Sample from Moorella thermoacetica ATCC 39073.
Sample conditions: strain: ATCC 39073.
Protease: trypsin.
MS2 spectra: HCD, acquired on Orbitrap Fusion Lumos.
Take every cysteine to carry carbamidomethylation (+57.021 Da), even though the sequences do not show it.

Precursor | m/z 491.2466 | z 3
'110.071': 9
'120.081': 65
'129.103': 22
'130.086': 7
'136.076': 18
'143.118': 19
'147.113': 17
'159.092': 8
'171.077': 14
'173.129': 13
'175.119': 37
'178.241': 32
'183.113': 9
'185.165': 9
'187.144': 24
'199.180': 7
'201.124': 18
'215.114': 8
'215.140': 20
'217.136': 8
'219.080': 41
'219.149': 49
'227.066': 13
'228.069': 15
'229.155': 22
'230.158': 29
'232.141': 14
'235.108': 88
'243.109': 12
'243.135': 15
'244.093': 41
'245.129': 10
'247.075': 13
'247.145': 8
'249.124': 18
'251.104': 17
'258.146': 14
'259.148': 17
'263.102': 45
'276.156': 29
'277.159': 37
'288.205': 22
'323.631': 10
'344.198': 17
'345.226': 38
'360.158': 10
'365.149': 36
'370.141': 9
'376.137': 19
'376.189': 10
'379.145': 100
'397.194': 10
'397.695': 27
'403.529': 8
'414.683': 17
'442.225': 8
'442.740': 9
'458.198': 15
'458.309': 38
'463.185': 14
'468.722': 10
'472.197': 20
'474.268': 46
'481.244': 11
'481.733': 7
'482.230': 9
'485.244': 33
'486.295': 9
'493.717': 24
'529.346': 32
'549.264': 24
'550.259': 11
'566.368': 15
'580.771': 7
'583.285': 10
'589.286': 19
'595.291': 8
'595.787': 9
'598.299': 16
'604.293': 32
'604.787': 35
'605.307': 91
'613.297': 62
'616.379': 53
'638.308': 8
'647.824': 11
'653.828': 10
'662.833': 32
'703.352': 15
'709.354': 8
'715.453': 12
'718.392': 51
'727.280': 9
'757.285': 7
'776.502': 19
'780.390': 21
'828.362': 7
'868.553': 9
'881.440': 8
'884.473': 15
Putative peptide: FVQAGSEVSALLGR with a calcium ion in place of two protons (+37.947 Da); the site is not settled 90%
Labelled peaks: 175.119 = y1 | 232.141 = y2 | 345.226 = y3 | 458.309 = y4 | 529.346 = y5 | 616.379 = y6 | 715.453 = y7 | 485.244 = y9^2 | 549.264 = y11^2 | 613.297 = y12^2 | 662.833 = y13^2 | 442.225 = y13^3 | 247.145 = b2 | 757.285 = b7 | 215.114 = y2-17 | 604.293 = y12-18^2 | 604.787 = y12-17^2 | 653.828 = y13-18^2 | 219.149 = a2 | 258.146 = internal VSA | 120.081 = imm F